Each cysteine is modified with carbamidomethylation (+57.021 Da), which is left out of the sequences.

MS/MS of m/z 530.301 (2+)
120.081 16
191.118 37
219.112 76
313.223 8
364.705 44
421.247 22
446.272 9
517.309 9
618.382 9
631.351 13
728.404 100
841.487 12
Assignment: AFLPNALSAR (very strong, 99%)
Modified residues: none
Theoretical neutral mass: 1058.5873 Da
Backbone bonds with an ion: 5 of 9
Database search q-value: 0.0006
Precursor neutral mass: 1058.587 Da
Order taken from the database: A1-F2, L7-R10
Annotated peaks: {"120.081": "immonium F", "191.118": "a2", "219.112": "b2", "364.705": "y7++", "421.247": "y8++", "446.272": "y4", "517.309": "y5", "631.351": "y6", "728.404": "y7", "841.487": "y8"}

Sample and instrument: Experimental condition: material: biological traces on historical clothing; extract: SDS-PAGE single band, trypsin digest. Proteins were cut into peptides with trypsin. Data acquired on Orbitrap Astral.